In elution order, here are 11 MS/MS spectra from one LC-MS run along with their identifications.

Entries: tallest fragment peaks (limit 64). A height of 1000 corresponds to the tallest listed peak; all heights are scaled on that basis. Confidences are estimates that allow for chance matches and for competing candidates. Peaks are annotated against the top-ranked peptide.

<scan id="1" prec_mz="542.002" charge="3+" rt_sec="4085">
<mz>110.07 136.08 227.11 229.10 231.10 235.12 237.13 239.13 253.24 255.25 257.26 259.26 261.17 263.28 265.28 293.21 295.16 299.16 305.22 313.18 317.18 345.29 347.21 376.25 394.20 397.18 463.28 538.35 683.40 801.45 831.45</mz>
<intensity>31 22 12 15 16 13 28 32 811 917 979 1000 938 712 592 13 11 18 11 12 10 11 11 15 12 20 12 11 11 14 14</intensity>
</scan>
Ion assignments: 538.35 y2, 376.25 b1, 261.17 y2-NH3++, 305.22 cleaved tag
Leading candidate: (+304.21)-AQLQLEVSK(+304.21)
Reliability: probable, 85%
Other contenders: none close
Mods: a TMTpro tag on the N-terminus and a TMTpro tag on K9
Bonds covered: 2 of 8
Order not fixed by the main ion series: Q2-V7, S8-K9

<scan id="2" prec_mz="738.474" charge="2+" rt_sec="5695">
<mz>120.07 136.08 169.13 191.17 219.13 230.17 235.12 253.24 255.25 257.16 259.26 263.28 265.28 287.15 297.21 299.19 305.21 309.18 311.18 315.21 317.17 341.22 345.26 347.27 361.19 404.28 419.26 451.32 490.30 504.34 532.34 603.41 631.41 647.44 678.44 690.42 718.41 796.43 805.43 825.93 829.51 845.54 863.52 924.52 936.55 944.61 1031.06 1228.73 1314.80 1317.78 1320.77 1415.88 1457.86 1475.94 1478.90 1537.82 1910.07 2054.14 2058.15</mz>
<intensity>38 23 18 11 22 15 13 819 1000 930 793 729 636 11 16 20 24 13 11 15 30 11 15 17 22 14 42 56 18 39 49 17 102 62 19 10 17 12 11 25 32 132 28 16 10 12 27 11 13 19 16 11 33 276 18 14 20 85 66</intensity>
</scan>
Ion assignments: 451.32 y1, 647.44 y3, 845.54 y5, 944.61 y6, 419.26 b1, 532.34 b2, 631.41 b3, 829.51 b5, 504.34 a2, 603.41 a3, 1475.94 precursor, 305.21 cleaved tag
Leading candidate: (+304.21)-NIVPTPVK(+304.21)
Reliability: probable, 90%
Other contenders: none close
Mods: a TMTpro tag on the N-terminus and a TMTpro tag on K8
Bonds covered: 5 of 7
Order not fixed by the main ion series: P4-T5, P6-V7

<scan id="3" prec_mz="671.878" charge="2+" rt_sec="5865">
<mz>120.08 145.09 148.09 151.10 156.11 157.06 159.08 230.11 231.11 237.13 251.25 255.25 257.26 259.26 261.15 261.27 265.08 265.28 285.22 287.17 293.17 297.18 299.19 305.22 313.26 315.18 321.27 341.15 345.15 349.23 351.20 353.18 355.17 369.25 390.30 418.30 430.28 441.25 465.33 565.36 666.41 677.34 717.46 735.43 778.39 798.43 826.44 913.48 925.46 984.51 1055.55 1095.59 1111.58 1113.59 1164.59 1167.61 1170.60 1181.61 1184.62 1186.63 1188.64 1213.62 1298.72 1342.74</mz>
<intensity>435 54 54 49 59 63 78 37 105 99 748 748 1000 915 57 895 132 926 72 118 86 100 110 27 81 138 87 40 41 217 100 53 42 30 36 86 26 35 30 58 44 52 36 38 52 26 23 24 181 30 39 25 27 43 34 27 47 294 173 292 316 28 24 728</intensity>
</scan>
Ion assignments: 430.28 y4, 677.34 y6, 778.39 y7, 925.46 y8, 418.30 b1, 565.36 b2, 666.41 b3, 826.44 b4, 913.48 b5, 984.51 b6, 1055.55 b7, 390.30 a1, 1342.74 precursor, 120.08 imm(F)
Leading candidate: (+304.21)-IFTC(+57.02)SAALR
Reliability: probable, 90%
Other contenders: none close
Mods: a TMTpro tag on the N-terminus and carbamidomethylation on C4
Bonds covered: 7 of 8
Order not fixed by the main ion series: L8-R9

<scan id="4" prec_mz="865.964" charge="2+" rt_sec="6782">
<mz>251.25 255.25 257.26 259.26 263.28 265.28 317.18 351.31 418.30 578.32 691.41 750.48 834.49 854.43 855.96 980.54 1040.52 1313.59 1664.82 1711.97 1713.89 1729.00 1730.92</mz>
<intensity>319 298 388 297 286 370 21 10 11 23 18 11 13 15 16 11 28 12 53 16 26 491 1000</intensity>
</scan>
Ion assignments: 854.43 y4, 1040.52 y5, 418.30 b1, 578.32 b2, 691.41 b3, 1730.92 precursor
Leading candidate: (+304.21)-IC(+57.02)LWC(+57.02)NEK(+304.21)
Reliability: probable, 90%
Other contenders: none close
Mods: a TMTpro tag on the N-terminus, carbamidomethylation on C2, carbamidomethylation on C5 and a TMTpro tag on K8
Bonds covered: 4 of 7
Order not fixed by the main ion series: C5-K8

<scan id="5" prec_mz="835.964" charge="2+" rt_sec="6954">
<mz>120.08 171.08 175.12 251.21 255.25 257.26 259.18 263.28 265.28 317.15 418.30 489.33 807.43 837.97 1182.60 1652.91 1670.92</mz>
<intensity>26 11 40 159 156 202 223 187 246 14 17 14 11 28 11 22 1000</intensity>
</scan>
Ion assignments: 175.12 y1, 1182.60 y11, 418.30 b1, 489.33 b2, 807.43 b5, 1670.92 precursor, 120.08 imm(F)
Leading candidate: (+304.21)-LAGC(+57.02)TIFITGASR
Reliability: probable, 90%
Other contenders: none close
Mods: a TMTpro tag on the N-terminus and carbamidomethylation on C4
Bonds covered: 4 of 12
Order not fixed by the main ion series: G3-T5, I6-S12

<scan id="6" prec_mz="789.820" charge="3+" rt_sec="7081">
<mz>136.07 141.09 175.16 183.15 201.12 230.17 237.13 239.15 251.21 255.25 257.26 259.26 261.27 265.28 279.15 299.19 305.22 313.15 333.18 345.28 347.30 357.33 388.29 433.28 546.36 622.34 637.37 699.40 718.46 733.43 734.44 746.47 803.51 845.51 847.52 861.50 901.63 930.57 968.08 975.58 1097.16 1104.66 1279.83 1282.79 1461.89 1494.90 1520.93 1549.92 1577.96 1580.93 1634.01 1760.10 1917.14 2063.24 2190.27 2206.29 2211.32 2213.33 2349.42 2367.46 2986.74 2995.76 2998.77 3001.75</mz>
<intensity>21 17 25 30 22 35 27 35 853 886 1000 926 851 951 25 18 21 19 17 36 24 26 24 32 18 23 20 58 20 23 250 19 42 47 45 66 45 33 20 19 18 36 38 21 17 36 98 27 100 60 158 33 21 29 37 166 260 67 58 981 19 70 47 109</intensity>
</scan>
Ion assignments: 637.37 y3, 734.44 y4, 847.52 y5, 1279.83 y6, 968.08 y12++, 433.28 b1, 546.36 b2, 746.47 b4, 861.50 b5, 1520.93 b8, 1634.01 b9, 1917.14 b12, 2367.46 precursor, 305.22 cleaved tag
Leading candidate: (+304.21)-QLSLDINK(+304.21)LPGEK(+304.21)
Reliability: probable, 90%
Other contenders: none close
Mods: a TMTpro tag on the N-terminus, a TMTpro tag on K8 and a TMTpro tag on K13
Bonds covered: 9 of 12
Order not fixed by the main ion series: S3-L4, I6-N7, G11-E12

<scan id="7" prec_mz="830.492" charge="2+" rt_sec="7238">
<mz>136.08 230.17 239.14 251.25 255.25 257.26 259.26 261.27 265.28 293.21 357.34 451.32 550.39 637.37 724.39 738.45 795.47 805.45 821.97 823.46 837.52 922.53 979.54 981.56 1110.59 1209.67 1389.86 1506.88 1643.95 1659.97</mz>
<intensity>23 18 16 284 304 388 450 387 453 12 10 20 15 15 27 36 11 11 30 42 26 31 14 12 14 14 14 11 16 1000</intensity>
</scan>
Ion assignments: 451.32 y1, 550.39 y2, 738.45 y4, 837.52 y5, 637.37 b3, 724.39 b4, 823.46 b5, 922.53 b6, 1110.59 b8, 1209.67 b9, 805.45 b5-H2O, 795.47 a5, 821.97 precursor-NH3++, 1659.97 precursor
Leading candidate: (+304.21)-ANFSVVGMVK(+304.21)
Reliability: probable, 90%
Other contenders: none close
Mods: a TMTpro tag on the N-terminus and a TMTpro tag on K10
Bonds covered: 6 of 9
Order not fixed by the main ion series: A1-F3, G7-M8

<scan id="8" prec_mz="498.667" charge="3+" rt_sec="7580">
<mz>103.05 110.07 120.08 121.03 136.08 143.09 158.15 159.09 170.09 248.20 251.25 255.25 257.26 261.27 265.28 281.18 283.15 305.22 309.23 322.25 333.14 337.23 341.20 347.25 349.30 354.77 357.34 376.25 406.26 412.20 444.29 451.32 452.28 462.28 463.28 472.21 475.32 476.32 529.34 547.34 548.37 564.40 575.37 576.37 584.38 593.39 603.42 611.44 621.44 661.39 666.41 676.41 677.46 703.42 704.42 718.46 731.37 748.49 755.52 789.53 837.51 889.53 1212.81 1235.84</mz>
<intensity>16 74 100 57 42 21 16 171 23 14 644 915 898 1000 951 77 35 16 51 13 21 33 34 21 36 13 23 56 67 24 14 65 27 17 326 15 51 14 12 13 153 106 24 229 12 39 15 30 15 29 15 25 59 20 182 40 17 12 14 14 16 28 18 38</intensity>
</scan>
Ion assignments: 451.32 y1, 564.40 y2, 406.26 b1, 463.28 b2, 576.37 b3, 704.42 b4, 548.37 a3
Leading candidate: (+304.21)-TGIQILLK(+304.21)
Reliability: confident, 98%
Other contenders: none close
Mods: a TMTpro tag on the N-terminus and a TMTpro tag on K8
Bonds covered: 6 of 7
Order not fixed by the main ion series: none

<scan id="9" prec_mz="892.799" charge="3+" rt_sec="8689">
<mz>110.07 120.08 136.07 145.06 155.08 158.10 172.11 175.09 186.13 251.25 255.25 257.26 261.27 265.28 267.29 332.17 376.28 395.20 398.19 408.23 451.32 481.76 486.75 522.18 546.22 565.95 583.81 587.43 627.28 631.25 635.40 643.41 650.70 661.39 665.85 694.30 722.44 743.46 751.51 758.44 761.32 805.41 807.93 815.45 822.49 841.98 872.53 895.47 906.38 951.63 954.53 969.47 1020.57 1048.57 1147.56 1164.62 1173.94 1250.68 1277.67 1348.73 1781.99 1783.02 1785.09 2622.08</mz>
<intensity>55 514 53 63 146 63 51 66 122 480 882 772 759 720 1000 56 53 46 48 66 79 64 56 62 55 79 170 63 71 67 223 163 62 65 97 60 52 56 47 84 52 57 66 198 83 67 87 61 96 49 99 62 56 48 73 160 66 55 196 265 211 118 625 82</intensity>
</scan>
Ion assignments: 451.32 y1, 635.40 y3, 722.44 y4, 954.53 y6, 643.41 b4, 758.44 b5, 815.45 b6, 1277.67 b10, 1348.73 b11, 1164.62 y8-NH3, 805.41 y12-H2O++, 376.28 a1, 120.08 imm(F)
Leading candidate: (+304.21)-VAPADGFSDLAM(+15.99)QVMTSPSK(+304.21)
Reliability: probable, 90%
Other contenders: none close
Mods: a TMTpro tag on the N-terminus, oxidation on M12 and a TMTpro tag on K20
Bonds covered: 9 of 19
Order not fixed by the main ion series: V1-A4, F7-L10, M12-V14, M15-T16, P18-S19

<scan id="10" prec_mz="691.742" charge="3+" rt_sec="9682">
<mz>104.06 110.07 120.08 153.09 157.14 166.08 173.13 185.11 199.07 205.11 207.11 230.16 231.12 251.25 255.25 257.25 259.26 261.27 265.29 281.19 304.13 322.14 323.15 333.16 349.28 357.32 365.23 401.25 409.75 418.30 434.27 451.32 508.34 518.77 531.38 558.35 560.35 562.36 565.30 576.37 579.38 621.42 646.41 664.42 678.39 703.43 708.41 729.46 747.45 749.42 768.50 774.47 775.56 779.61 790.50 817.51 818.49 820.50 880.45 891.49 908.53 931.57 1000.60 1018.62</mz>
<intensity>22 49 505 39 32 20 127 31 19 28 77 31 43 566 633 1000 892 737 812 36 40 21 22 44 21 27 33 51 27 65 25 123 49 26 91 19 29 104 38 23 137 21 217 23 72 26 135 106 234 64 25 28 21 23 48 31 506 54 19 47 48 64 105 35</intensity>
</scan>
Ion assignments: 451.32 y1, 579.38 y2, 708.41 y3, 908.53 y5, 418.30 b1, 531.38 b2, 646.41 b3, 747.45 b4, 818.49 b5, 931.57 b6, 1018.62 b7, 562.36 y2-NH3, 891.49 y5-NH3, 729.46 b4-H2O, 1000.60 b7-H2O, 790.50 a5, 322.14 internal SFS, 120.08 imm(F)
Leading candidate: (+304.21)-LLDTAISFSLEQK(+304.21)
Reliability: confident, 99%
Other contenders: none close
Mods: a TMTpro tag on the N-terminus and a TMTpro tag on K13
Bonds covered: 11 of 12
Order not fixed by the main ion series: S9-L10

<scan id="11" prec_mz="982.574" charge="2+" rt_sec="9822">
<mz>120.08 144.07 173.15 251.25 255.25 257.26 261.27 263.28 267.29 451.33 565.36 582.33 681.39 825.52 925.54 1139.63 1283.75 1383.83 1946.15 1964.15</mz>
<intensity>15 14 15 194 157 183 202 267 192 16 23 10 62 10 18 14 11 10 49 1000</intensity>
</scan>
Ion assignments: 451.33 y1, 565.36 y2, 825.52 y4, 1283.75 y8, 582.33 b2, 681.39 b3, 1139.63 b7, 1964.15 precursor, 120.08 imm(F)
Leading candidate: (+304.21)-YNVPFLTFINK(+304.21)
Reliability: probable, 90%
Other contenders: none close
Mods: a TMTpro tag on the N-terminus and a TMTpro tag on K11
Bonds covered: 5 of 10
Order not fixed by the main ion series: Y1-N2, P4-T7, F8-I9

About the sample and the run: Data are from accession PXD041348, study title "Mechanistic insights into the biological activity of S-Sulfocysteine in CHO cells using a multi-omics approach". The sample was prepared from Cricetulus griseus. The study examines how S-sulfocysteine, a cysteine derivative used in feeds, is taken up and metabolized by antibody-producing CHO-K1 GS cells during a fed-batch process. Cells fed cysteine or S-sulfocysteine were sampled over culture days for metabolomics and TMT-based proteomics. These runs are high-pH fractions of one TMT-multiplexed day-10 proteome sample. Experimental condition: run type: fraction series; strain: CHO-K1 GS; material: cells; extract: tryptic peptides, high pH reversed-phase fraction; fraction: fraction 4. Cleavage enzyme: trypsin. Analysis was carried out on timsTOF Pro.